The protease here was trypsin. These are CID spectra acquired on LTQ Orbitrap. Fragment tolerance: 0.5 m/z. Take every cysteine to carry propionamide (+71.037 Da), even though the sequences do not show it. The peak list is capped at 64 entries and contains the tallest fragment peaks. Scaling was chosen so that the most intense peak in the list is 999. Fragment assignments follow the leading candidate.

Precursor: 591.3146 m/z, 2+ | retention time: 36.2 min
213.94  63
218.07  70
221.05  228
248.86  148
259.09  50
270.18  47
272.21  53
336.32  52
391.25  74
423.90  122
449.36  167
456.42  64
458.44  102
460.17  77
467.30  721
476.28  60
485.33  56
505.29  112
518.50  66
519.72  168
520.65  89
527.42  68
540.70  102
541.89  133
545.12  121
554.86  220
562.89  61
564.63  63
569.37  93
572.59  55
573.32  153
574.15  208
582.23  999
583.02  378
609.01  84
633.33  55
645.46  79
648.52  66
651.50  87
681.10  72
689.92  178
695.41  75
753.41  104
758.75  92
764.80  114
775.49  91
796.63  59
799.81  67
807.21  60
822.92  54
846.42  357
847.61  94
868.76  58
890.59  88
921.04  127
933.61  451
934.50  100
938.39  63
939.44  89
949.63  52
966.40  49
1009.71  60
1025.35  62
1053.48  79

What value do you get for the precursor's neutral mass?
1180.615 Da. Working: subtract the proton mass 1.00728 from the m/z, then multiply by 2.

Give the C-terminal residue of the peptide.
The residue is lysine (K).

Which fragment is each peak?
  391.25 y3+ +FPK
  648.52 y5+ +EK
  846.42 y7+ +PT
  423.90 y7++
  933.61 y8+ +S
  467.30 y8++
  336.32 b3+ +TFS
  938.39 b8+
  458.44 y8-H2O++
  645.46 b6-H2O+
  221.05 a2+
  582.23 prec-H2O++
  847.61 y7+ isotope
  934.50 y8+ isotope

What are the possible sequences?
TFSPTEKFPK
Confidence in the match: high

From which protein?
Elongation factor P (efp, A0A4P9CCF5), residues 53 to 62.

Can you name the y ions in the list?
y3, y5, y7 and y8.

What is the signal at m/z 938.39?
m/z 938.39, ion b8+, the first 8 residues (TFSPTEKF), charge 1+.

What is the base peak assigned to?
That peak, m/z 582.23, is prec-H2O++: the whole peptide after loss of water.